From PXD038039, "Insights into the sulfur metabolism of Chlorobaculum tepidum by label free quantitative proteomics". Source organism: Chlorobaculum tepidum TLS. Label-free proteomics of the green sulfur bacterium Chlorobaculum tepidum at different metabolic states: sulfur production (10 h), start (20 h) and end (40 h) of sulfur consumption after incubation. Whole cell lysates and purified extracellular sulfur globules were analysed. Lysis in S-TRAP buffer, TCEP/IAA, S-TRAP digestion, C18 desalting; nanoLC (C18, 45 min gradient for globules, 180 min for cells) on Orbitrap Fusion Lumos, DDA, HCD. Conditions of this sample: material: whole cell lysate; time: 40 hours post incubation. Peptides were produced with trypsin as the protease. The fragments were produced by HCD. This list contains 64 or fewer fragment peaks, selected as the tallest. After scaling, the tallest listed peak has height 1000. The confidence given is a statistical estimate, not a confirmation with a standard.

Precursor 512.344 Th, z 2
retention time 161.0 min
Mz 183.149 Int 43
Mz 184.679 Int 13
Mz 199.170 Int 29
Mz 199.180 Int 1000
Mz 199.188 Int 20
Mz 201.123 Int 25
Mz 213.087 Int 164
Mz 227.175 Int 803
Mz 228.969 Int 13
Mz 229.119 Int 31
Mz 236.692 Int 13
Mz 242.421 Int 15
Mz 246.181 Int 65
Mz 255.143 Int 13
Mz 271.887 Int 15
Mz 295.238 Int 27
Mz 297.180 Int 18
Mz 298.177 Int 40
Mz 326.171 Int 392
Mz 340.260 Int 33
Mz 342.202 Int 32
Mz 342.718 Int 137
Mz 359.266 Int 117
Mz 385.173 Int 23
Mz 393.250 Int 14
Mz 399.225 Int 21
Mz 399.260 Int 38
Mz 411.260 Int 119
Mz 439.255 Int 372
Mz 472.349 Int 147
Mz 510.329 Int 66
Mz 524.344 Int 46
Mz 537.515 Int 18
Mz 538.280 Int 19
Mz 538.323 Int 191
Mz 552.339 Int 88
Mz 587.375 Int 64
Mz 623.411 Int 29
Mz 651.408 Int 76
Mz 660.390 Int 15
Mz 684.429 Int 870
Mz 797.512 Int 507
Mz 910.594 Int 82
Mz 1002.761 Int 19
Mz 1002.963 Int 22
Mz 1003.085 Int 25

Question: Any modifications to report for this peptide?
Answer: No, none to report.

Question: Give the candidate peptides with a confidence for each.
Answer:
1. LLLPDILVK (prob. 0.99)

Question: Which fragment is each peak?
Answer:
a2 199.18
int(DI-CO) 201.12
int(PD) 213.09
b2 227.18
int(DI) 229.12
y2 246.18
int(LPD) 326.17
b3 340.26
int(DIL) 342.20
y6(2+) 342.72
y3 359.27
y7(2+) 399.26
int(LLPD) 439.26
y4 472.35
a5 524.34
int(PDILV) 538.32
b5 552.34
y5 587.38
y6 684.43
y7 797.51
y8 910.59

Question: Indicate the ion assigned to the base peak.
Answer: Ion: a2. m/z: 199.180. Corresponds to the first 2 residues (LL), charge 1+, minus CO.